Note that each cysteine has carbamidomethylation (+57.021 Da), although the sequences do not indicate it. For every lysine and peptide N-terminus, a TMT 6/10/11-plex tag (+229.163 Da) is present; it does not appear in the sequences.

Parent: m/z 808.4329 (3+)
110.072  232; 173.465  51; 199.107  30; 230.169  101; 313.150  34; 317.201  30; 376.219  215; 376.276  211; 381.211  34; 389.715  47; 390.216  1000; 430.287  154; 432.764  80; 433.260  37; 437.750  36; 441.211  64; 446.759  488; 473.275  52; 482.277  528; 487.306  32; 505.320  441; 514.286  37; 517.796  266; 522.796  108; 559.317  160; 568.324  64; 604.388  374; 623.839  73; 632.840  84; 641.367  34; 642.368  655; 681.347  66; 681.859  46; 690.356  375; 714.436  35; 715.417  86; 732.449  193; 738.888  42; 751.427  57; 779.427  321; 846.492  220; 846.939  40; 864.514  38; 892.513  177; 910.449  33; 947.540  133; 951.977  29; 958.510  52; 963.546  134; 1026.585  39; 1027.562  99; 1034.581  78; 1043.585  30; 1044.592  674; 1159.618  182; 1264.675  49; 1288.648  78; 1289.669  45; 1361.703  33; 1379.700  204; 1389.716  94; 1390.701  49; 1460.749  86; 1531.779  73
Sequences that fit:
- SLPDHLAATEDPTNQVEK | very high, 99%
Molecular formula: C99[13C]8H173N25[15N]2O36
Calculated monoisotopic mass: 2422.2746 Da
Share of listed intensity explained: 92%
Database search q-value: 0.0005
Neutral mass: 2422.277 Da
Order not shown by the fragments: P3-D4
Explained peaks:
* 376.28 = y1
* 505.32 = y2
* 604.39 = y3
* 732.45 = y4
* 846.49 = y5
* 947.54 = y6
* 1044.59 = y7
* 522.80 = y7^2
* 1159.62 = y8
* 1288.65 = y9
* 1389.72 = y10
* 1460.75 = y11
* 1531.78 = y12
* 317.20 = b1
* 430.29 = b2
* 642.37 = b4
* 779.43 = b5
* 390.22 = b5^2
* 892.51 = b6
* 446.76 = b6^2
* 963.55 = b7
* 482.28 = b7^2
* 1034.58 = b8
* 517.80 = b8^2
* 568.32 = b9^2
* 1264.68 = b10
* 632.84 = b10^2
* 1379.70 = b11
* 690.36 = b11^2
* 738.89 = b12^2
* 910.45 = b15^2
* 487.31 = y2-H2O
* 714.44 = y4-H2O
* 715.42 = y4-NH3
* 1026.59 = y7-H2O
* 1027.56 = y7-NH3
* 514.29 = y7-NH3^2
* 381.21 = b5-H2O^2
* 437.75 = b6-H2O^2
* 473.28 = b7-H2O^2
* 559.32 = b9-H2O^2
* 623.84 = b10-H2O^2
* 1361.70 = b11-H2O
* 681.35 = b11-H2O^2
* 751.43 = a5
* 864.51 = a6
* 199.11 = internal PT
* 313.15 = internal PTN
* 441.21 = internal PTNQ
* 110.07 = imm(H)
* 230.17 = tag ion

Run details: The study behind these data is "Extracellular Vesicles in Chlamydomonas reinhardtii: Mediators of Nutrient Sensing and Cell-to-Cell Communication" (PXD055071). Sample source (organism): Chlamydomonas reinhardtii. Sample conditions: material: extracellular vesicles from culture medium. Peptides were produced with trypsin as the protease. Run on Orbitrap Fusion, fragmented with HCD.